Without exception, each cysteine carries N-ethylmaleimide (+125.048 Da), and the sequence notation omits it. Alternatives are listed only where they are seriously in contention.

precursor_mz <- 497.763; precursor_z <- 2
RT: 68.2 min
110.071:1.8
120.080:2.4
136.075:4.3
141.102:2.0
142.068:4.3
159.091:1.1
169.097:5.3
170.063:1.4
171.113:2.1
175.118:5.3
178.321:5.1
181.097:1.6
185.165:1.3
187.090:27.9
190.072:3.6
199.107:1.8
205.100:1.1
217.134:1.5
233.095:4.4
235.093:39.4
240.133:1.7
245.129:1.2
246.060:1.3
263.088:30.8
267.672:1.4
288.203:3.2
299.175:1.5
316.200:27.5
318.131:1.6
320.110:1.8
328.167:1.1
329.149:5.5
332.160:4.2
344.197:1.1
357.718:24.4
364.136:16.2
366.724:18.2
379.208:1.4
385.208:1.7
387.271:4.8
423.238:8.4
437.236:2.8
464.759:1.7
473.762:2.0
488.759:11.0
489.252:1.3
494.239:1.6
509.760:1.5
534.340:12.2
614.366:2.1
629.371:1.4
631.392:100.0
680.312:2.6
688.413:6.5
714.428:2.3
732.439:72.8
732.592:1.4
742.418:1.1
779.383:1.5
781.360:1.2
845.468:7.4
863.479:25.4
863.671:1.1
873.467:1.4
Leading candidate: MMTPFVLR
Posterior probability: 99%
Modified residues: none
Molecular formula: C45H75N11O10S2
Theoretical neutral mass: 993.5140 Da
Matched intensity: 80%
Fragment matches:
y5 631.392
y6 732.439
a2 235.093
b2 263.088
y5²⁺ 316.200
y7 863.479
y6-H2O²⁺ 357.718
y6²⁺ 366.724
b3 364.136
y4 534.340
p-H2O²⁺ 488.759
y7-H2O²⁺ 423.238
y7-H2O 845.468
y1 175.118
y3 387.271
int. MT 233.095
y2 288.203
imm F 120.080
y6-H2O 714.428
int. TP-CO 171.113
y5-NH3 614.366
int. TP 199.107
int. TP-H2O 181.097
int. PF-CO 217.134
y4²⁺ 267.672
p-NH3²⁺ 489.252
int. PF 245.129
int. PFV 344.197
int. MT-CO 205.100

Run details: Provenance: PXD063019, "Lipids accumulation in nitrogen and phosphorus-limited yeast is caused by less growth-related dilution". The study's record names Yarrowia lipolytica and Rhodotorula toruloides. Sample details: strain: IFO0880; material: cells; method: label-free data-dependent acquisition, Orbitrap Fusion Lumos. Peptides were produced with trypsin as the protease. Fragmentation by HCD.